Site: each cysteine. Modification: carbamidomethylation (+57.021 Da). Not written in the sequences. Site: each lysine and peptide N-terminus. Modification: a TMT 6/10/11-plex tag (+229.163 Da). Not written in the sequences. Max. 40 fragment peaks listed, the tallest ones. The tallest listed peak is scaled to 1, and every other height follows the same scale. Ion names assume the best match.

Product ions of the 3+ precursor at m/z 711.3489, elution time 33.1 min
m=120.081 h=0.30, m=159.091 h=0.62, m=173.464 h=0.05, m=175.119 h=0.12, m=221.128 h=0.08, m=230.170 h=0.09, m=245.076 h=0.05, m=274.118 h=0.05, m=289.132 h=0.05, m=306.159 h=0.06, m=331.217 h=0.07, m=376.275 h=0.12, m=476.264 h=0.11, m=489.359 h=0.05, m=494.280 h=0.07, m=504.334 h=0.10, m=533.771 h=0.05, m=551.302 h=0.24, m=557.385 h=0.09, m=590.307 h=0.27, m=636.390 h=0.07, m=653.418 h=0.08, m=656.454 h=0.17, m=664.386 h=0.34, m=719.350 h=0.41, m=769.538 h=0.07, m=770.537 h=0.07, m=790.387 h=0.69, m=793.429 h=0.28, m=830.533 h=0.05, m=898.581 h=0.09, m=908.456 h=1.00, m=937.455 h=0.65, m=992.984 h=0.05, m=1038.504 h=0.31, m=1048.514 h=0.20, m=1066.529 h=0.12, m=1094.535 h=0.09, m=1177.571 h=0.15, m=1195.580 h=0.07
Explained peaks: 175.119 [y1], 306.159 [y2], 476.264 [y4], 590.307 [y5], 719.350 [y6], 790.387 [y7], 937.455 [y8], 1038.504 [y9], 331.217 [b1], 494.280 [b2], 551.302 [b3], 664.386 [b4], 793.429 [b5], 908.456 [b6], 1094.535 [b7], 1195.580 [b8], 289.132 [y2-NH3], 1177.571 [b8-H2O], 636.390 [a4], 245.076 [int(ED)], 120.081 [immonium F], 159.091 [immonium W], 230.170 [tag ion]
Match: TYGLEDWTFAENGLMR - 99%
Modifications: only the fixed ones; Monoisotopic mass: 2131.0247 Da; Precursor mass error: +0.1 ppm; Cleavages seen: 14 of 15; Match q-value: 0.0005; Protein's organism: Chaetomium thermophilum; Measured neutral mass: 2131.025 Da; Residues whose order the peaks leave open: G13-L14

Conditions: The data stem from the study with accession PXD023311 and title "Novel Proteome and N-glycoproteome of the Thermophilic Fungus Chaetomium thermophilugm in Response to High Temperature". The sample was prepared from Thermochaetoides thermophila. Recorded for this sample: strain: CGMCC 3.17990; material: mycelium; medium: CCM medium; time: 3 days growth; temperature: 30, 50 and 55 °C mixed in one TMT set; fraction: 2. The peptides result from digestion with trypsin. MS/MS on Q Exactive Plus, fragmentation by HCD.